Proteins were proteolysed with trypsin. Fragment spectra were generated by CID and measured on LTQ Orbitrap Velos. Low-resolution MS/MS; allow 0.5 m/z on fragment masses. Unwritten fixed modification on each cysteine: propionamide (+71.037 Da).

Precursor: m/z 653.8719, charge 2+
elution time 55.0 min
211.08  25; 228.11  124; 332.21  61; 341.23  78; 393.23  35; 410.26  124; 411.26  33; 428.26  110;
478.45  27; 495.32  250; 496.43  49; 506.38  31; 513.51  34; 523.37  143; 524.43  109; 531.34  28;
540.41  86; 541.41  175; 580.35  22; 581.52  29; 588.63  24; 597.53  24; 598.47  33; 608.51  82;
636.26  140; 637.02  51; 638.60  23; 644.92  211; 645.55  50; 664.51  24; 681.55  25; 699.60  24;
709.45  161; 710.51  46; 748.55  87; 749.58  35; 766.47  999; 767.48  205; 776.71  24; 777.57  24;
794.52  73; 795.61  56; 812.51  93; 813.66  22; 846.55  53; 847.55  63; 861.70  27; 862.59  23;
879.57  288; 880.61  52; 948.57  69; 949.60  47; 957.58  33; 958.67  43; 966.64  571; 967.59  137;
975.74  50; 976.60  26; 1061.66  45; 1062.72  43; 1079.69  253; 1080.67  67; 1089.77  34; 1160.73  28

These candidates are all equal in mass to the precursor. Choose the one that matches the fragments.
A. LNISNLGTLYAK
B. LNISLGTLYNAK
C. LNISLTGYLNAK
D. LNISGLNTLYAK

It's B: LNISLGTLYNAK. In terms of matched b and y ions, the counts are 11 for A, 20 for B, 17 for C and 14 for D.

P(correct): 99%
Peaks accounted for: 211.08: b2-NH3; 228.11: b2; 332.21: y3; 341.23: b3; 410.26: b4-H2O; 428.26: b4; 495.32: y4; 496.43: y4 isotope; 523.37: b5-H2O; 540.41: y10++; 541.41: b5; 580.35: b6-H2O; 597.53: y11++; 598.47: b6; 608.51: y5; 644.92: precursor-H2O++; 681.55: b7-H2O; 699.60: b7; 709.45: y6; 710.51: y6 isotope; 748.55: y7-H2O; 749.58: y7-H2O isotope; 766.47: y7; 767.48: y7 isotope; 794.52: b8-H2O; 812.51: b8; 813.66: b8 isotope; 879.57: y8; 880.61: y8 isotope; 948.57: y9-H2O; 957.58: b9-H2O; 958.67: b9-NH3; 966.64: y9; 967.59: y9 isotope; 975.74: b9; 976.60: b9 isotope; 1079.69: y10; 1080.67: y10 isotope; 1089.77: b10; 1160.73: b11